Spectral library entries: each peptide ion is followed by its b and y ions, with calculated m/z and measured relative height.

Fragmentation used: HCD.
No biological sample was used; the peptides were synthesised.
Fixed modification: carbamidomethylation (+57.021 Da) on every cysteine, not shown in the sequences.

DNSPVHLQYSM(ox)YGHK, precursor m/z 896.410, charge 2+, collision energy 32
230.077 | 183 b2
284.172 | 218 y2
317.109 | 201 b3
341.193 | 203 y3
504.257 | 237 y4
640.298 | 292 y10^2
650.289 | 999 b6
738.359 | 831 y12^2
763.373 | 752 b7
781.875 | 213 y13^2
838.896 | 368 y14^2
891.432 | 293 b8
901.387 | 210 y7
1029.446 | 362 y8
1142.530 | 617 y9
1279.589 | 214 y10

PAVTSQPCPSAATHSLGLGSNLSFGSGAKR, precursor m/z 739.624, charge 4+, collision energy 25
169.097 | 626 b2
175.119 | 208 y1
268.166 | 467 b3
288.167 | 91 y6^2
361.701 | 127 y7^2
369.213 | 183 b4
405.217 | 149 y8^2
456.245 | 166 b5
518.305 | 151 y5
562.296 | 115 y11^2
563.301 | 164 y17^3
575.326 | 622 y6
584.304 | 720 b6
675.860 | 253 y14^2
681.357 | 72 b7
703.330 | 84 b14^2
705.703 | 230 y22^3
722.394 | 850 y7
732.402 | 157 y15^2
746.846 | 84 b15^2
759.046 | 128 y23^3
775.918 | 215 y16^2
791.397 | 999 y24^3
803.388 | 95 b16^2
809.426 | 698 y8
834.084 | 104 y25^3
844.447 | 117 y17^2
863.094 | 86 y26^3
888.441 | 91 b18^2
896.777 | 191 y27^3
916.952 | 149 b19^2
922.510 | 159 y9
929.800 | 125 y28^3
930.490 | 264 y19^2
938.440 | 104 b9
953.479 | 119 y29^3
960.468 | 157 b20^2
966.008 | 81 y20^2
1017.489 | 391 b21^2
1058.051 | 824 y22^2
1180.607 | 86 y12
1186.592 | 503 y24^2

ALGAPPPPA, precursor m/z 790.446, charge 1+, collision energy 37
185.128 | 30 b2
187.108 | 372 y2
242.150 | 102 b3
284.160 | 999 y3
313.187 | 17 b4
381.213 | 788 y4
410.240 | 20 b5
478.266 | 598 y5
507.293 | 29 b6
604.345 | 8 b7

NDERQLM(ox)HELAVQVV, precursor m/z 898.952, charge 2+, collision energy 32
118.086 | 52 y1
217.155 | 26 y2
345.213 | 47 y3
520.733 | 138 b8^2
585.254 | 667 b9^2
641.796 | 606 b10^2
677.314 | 999 b11^2
726.849 | 321 b12^2
756.363 | 34 b6
790.878 | 391 b13^2
840.412 | 104 b14^2
903.399 | 94 b7
1040.458 | 52 b8
1169.500 | 61 b9
1353.622 | 50 b11
1452.690 | 61 b12

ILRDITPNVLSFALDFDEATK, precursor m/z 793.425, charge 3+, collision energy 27
147.113 | 94 y1
227.175 | 217 b2
462.269 | 320 b8^2
511.803 | 999 b9^2
563.267 | 147 y5
568.345 | 166 b10^2
611.861 | 222 b11^2
710.336 | 174 y6
712.435 | 402 b6
825.362 | 643 y7
923.531 | 679 b8
938.447 | 596 y8
1009.484 | 502 y9
1022.599 | 537 b9
1116.581 | 187 b20^2
1156.552 | 359 y10
1243.584 | 607 y11

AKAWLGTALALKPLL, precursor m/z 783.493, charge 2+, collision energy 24
132.102 | 8 y1
200.139 | 164 b2
245.186 | 30 y2
271.176 | 75 b3
342.239 | 999 y3
457.256 | 117 b4
470.334 | 253 y4
492.287 | 6 b10^2
570.340 | 238 b5
583.418 | 83 y5
612.877 | 27 b12^2
627.361 | 53 b6
648.408 | 10 y12^2
654.455 | 114 y6
661.403 | 92 b13^2
717.945 | 300 b14^2
728.409 | 60 b7
747.974 | 34 y14^2
767.539 | 103 y7
799.446 | 92 b8
838.576 | 65 y8
912.530 | 114 b9
939.624 | 52 y9
983.567 | 138 b10
996.645 | 317 y10
1096.651 | 332 b11
1109.729 | 143 y11
1224.746 | 509 b12
1295.809 | 89 y12
1366.846 | 142 y13

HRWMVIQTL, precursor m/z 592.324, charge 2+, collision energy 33
132.102 | 308 y1
233.150 | 389 y2
294.167 | 160 b2
306.147 | 220 b4^2
355.681 | 552 b5^2
412.223 | 287 b6^2
476.253 | 349 b7^2
611.287 | 284 b4
710.356 | 999 b5
823.440 | 872 b6
951.498 | 520 b7

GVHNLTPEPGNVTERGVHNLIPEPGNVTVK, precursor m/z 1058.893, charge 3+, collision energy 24
147.113 | 21 y1
246.181 | 43 y2
294.156 | 244 b3
347.229 | 67 y3
408.199 | 200 b4
521.283 | 483 b5
622.331 | 759 b6
709.394 | 26 y13^2
714.414 | 176 y7
848.426 | 103 b8
879.450 | 68 b17^2
940.510 | 509 y9
947.980 | 73 b18^2
1061.543 | 172 b20^2
1118.085 | 485 b21^2
1164.127 | 222 y22^2
1231.133 | 121 b23^2
1277.175 | 999 y24^2
1327.698 | 471 y25^2
1384.240 | 89 y26^2
1441.262 | 124 y27^2

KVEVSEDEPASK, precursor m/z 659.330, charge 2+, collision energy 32
147.113 | 252 y1
228.171 | 186 b2
234.145 | 444 y2
357.213 | 126 b3
402.235 | 999 y4
456.282 | 183 b4
531.277 | 282 y5
646.304 | 137 y6
775.347 | 121 y7
787.383 | 273 b7
862.379 | 749 y8
916.426 | 377 b8
1084.516 | 125 b10
1090.490 | 984 y10
1171.548 | 111 b11
1189.558 | 446 y11